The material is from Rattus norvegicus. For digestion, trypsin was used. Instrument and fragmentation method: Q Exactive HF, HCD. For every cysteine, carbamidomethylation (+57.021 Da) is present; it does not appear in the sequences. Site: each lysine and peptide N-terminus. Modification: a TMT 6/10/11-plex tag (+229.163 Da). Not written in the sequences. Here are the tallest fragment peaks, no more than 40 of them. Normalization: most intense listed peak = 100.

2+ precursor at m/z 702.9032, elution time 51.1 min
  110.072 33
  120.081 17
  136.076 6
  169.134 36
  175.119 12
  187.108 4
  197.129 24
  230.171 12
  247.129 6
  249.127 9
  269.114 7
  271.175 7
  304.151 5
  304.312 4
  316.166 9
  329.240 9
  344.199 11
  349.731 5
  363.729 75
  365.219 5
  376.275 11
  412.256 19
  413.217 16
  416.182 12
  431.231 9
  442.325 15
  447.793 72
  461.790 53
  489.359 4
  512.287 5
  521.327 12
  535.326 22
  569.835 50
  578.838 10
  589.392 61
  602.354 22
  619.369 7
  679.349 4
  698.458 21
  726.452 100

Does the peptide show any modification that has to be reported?
None to report.

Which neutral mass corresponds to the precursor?
First m/z − 1.00728, then × 2: 1403.792 Da.

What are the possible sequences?
VIFHPVFSVM (confidence 99%)

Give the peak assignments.
m/z 110.072: imm H
m/z 120.081: imm F
m/z 169.134: int PV-CO
m/z 187.108: int SV
m/z 197.129: int PV
m/z 230.171: cleaved tag
m/z 249.127: y2
m/z 329.240: b1
m/z 344.199: int PVF
m/z 412.256: b5 2+
m/z 431.231: int PVFS
m/z 442.325: b2
m/z 461.790: b6 2+
m/z 535.326: b7 2+
m/z 569.835: b8-H2O 2+
m/z 578.838: b8 2+
m/z 589.392: b3
m/z 619.369: b9-H2O 2+
m/z 679.349: y6
m/z 698.458: a4
m/z 726.452: b4